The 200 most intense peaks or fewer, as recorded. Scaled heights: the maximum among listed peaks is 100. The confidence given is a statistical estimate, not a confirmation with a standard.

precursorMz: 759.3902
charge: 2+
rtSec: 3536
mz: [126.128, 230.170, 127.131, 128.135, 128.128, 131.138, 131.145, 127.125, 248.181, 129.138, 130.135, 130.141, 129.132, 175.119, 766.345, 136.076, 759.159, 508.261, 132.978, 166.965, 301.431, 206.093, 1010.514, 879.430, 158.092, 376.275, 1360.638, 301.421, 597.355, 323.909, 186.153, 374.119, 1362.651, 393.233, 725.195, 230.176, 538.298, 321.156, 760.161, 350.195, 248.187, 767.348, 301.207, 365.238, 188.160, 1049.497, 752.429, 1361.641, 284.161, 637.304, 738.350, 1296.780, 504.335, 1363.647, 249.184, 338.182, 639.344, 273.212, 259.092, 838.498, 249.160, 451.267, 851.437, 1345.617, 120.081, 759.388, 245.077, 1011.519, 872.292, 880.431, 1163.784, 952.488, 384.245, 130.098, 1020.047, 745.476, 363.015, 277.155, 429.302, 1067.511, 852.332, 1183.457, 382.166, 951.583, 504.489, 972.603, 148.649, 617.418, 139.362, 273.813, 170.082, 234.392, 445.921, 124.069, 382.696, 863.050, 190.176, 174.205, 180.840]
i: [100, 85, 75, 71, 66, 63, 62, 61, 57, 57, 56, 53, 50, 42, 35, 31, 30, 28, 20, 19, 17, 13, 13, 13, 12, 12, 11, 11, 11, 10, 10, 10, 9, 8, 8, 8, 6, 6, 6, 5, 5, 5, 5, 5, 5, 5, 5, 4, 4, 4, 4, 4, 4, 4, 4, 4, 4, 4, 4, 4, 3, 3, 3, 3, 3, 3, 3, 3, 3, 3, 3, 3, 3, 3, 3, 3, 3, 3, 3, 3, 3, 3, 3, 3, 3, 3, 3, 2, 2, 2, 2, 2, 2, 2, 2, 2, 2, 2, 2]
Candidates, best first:
  [TMT6plex]-YDEEITSLYR, high, 99%
Modified residues: a TMT 6/10/11-plex tag on the N-terminus
Chemical formula: C65[13C]4H105N14[15N]O23
Calculated monoisotopic mass: 1516.7612 Da
Error: +3.0 ppm
Share of listed intensity explained: 73%
Bond coverage: 9 of 9
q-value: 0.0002
Neutral mass: 1516.766 Da
Order not shown by the fragments: none
Peak assignments: 175.119 [y1], 338.182 [y2], 451.267 [y3], 538.298 [y4], 639.344 [y5], 752.429 [y6], 1010.514 [y8], 393.233 [b1], 508.261 [b2], 637.304 [b3], 766.345 [b4], 879.430 [b5], 1067.511 [b7], 158.092 [y1-NH3], 321.156 [y2-NH3], 1049.497 [b7-H2O], 365.238 [a1], 738.350 [a4], 851.437 [a5], 759.388 [prec^2], 374.119 [internal DEE], 136.076 [immonium Y], 230.170 [whole tag], 126.128 [tag reporter], 127.125 [tag reporter], 127.131 [tag reporter], 128.128 [tag reporter], 128.135 [tag reporter], 129.132 [tag reporter], 129.138 [tag reporter], 130.135 [tag reporter], 130.141 [tag reporter], 131.138 [tag reporter], 131.145 [tag reporter], 767.348 [b4 13C], 880.431 [b5 13C], 1011.519 [y8 13C]

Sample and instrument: Biological source: Mus musculus. Recorded for this sample: run type: fraction series; material: hippocampus; time: 12 months of age; extract: RIPA-insoluble fraction (8 M urea, 2% SDS); tmt mix: wild type and N40K transgenic; fraction: 30. Proteins were proteolysed with trypsin. Instrument: Q Exactive HF, HCD.